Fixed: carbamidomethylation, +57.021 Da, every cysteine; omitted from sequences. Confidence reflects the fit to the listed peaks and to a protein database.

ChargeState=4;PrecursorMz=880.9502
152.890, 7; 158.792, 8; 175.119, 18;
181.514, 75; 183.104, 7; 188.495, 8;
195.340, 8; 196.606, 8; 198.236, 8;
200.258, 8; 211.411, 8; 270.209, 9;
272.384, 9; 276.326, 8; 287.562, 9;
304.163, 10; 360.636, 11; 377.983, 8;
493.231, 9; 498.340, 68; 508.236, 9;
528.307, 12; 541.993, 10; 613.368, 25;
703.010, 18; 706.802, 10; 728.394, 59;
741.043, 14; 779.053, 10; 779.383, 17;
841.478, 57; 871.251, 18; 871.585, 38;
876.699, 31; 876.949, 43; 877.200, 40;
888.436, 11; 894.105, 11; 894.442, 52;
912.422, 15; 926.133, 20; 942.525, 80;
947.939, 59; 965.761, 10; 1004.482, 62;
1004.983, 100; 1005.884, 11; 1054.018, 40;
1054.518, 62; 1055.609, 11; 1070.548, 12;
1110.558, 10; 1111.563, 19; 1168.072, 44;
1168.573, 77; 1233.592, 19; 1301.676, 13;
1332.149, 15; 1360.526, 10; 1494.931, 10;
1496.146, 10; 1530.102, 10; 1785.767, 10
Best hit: WAVAHNSTVLFDHESEALVLDMLTIDDPLLR
Posterior probability: 90%
Other contenders: nothing close
Monoisotopic mass: 3519.7708 Da
Bond coverage: 13 of 30
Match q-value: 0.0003
Source protein: Ion transport domain-containing protein (CHLRE_10g434600v5, A0A2K3DA34)
Protein positions: 667-697
Order not fixed by the main ion series: W1-E16, P28-L30
Ion assignments:
175.119,y1
498.340,y4
528.307,y9++
613.368,y5
703.010,b19+++
728.394,y6
779.053,b21+++
779.383,b21+++ isotope
841.478,y7
876.699,precursor-NH3++++
876.949,precursor-NH3++++ isotope
877.200,precursor-NH3++++ 2nd isotope
894.105,b24+++
912.422,b16++
942.525,y8
947.939,b17++
1004.482,b18++
1004.983,b18++ isotope
1054.018,b19++
1054.518,b19++ isotope
1055.609,y9
1110.558,b20++
1168.072,b21++
1168.573,b21++ isotope
1233.592,b22++
1301.676,y11
1332.149,b24-NH3++

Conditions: This sample is of Chlamydomonas reinhardtii origin. Deciliated cilia cross-linked in situ with 1 mM DSSO, acetone precipitated, reduced, alkylated, digested with trypsin/LysC, C18 desalted, fractionated by Superdex 30 size exclusion chromatography; Orbitrap Eclipse LC-MS with FAIMS at several compensation voltages. Recorded for this sample: strain: CC-4422 (dhc1b-3, mt+); genotype: dhc1b-3 temperature-sensitive dynein-2 heavy chain mutant; material: cilia; treatment: 34 °C for 10 hours, in situ DSSO cross-linking; medium: Tris-acetate-phosphate (TAP); extract: DSSO cross-linked peptides, size exclusion chromatography fraction; fraction: SEC B2. The protease here was trypsin. Recorded on Orbitrap Eclipse.